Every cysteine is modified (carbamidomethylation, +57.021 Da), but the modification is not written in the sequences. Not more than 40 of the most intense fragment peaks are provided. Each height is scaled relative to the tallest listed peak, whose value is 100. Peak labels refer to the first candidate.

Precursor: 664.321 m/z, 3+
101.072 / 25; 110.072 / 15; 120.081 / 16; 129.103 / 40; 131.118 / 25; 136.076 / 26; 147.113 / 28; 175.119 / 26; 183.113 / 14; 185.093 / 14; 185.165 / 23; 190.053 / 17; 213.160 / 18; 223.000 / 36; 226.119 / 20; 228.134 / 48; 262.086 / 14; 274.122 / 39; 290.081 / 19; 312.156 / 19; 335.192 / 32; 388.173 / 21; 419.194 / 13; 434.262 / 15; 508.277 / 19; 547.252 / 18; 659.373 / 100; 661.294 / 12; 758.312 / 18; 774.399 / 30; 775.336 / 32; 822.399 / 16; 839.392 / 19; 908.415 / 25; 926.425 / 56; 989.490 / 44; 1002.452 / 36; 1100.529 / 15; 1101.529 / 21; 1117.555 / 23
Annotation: 147.113 -> y1, 335.192 -> y3, 434.262 -> y4, 659.373 -> y6, 774.399 -> y7, 989.490 -> y9, 1117.555 -> y10, 185.093 -> b2, 419.194 -> b4, 547.252 -> b5, 661.294 -> b6, 775.336 -> b7, 129.103 -> y1-H2O, 1100.529 -> y10-NH3, 758.312 -> b7-NH3, 226.119 -> internal PQ, 228.134 -> internal VQ, 101.072 -> immonium Q, 120.081 -> immonium F
Sequences that fit:
1. PSSFQNNVQSQDPQVSTK: 99%
Modified residues: none
Elemental formula: C83H131N25O32
Matched intensity: 52%
Taxon: Homo sapiens
Observed mass: 1989.941 Da
Order taken from the database: P1-S2, S3-F4, S10-Q11, P13-Q14, S16-T17

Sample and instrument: The origin of the sample is Homo sapiens. The sample: material: bladder tissue; method: LC-MS/MS, Q Exactive HF. The protease used was trypsin. Fragmented using HCD.